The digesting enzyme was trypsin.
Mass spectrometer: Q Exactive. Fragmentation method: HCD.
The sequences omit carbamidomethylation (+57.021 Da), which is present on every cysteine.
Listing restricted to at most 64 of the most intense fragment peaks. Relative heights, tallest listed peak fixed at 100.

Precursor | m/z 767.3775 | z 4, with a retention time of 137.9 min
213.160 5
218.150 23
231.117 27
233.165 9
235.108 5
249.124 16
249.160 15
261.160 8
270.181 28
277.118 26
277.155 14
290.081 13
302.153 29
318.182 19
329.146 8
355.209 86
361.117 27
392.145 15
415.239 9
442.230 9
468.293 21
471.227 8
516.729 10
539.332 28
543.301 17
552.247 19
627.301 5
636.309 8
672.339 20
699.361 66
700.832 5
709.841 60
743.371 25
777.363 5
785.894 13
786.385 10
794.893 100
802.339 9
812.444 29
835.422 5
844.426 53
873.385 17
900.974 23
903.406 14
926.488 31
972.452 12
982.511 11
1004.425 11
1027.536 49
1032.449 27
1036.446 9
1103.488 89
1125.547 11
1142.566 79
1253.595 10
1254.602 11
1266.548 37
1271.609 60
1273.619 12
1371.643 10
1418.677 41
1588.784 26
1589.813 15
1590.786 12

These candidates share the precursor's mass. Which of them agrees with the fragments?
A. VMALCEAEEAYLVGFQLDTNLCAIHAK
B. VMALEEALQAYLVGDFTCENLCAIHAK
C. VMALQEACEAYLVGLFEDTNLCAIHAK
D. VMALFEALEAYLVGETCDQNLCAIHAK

Which one? C, VMALQEACEAYLVGLFEDTNLCAIHAK. The b and y ion matches total 13 for A, 11 for B, 28 for C and 11 for D.

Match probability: 99%
Assignments: 213.160 int(LV) | 218.150 y2 | 231.117 b2 | 233.165 int(LF-CO) | 235.108 int(AY) | 249.124 int(FE-CO) | 249.160 int(YL-CO) | 261.160 int(LF) | 270.181 int(LVG) | 277.118 int(FE) | 277.155 int(YL) | 290.081 int(CE) | 302.153 b3 | 318.182 int(GLF) | 329.146 int(QEA) | 355.209 y3 | 361.117 int(EAC) | 392.145 int(FED) | 415.239 b4 | 442.230 int(ALQE) | 468.293 y4 | 539.332 y5 | 543.301 b5 | 627.301 y11-H2O 2+ | 636.309 y11 2+ | 672.339 b6 | 699.361 y6 | 700.832 y12-H2O 2+ | 709.841 y12 2+ | 743.371 b7 | 785.894 y14-H2O 2+ | 786.385 y14-NH3 2+ | 794.893 y14 2+ | 812.444 y7 | 835.422 y15-H2O 2+ | 844.426 y15 2+ | 900.974 y16 2+ | 903.406 b8 | 926.488 y8 | 982.511 y17 2+ | 1027.536 y9 | 1032.449 b9 | 1103.488 b10 | 1125.547 y10-NH3 | 1142.566 y10 | 1253.595 y11-H2O | 1254.602 y11-H2O M+1 | 1266.548 b11 | 1271.609 y11 | 1418.677 y12 | 1588.784 y14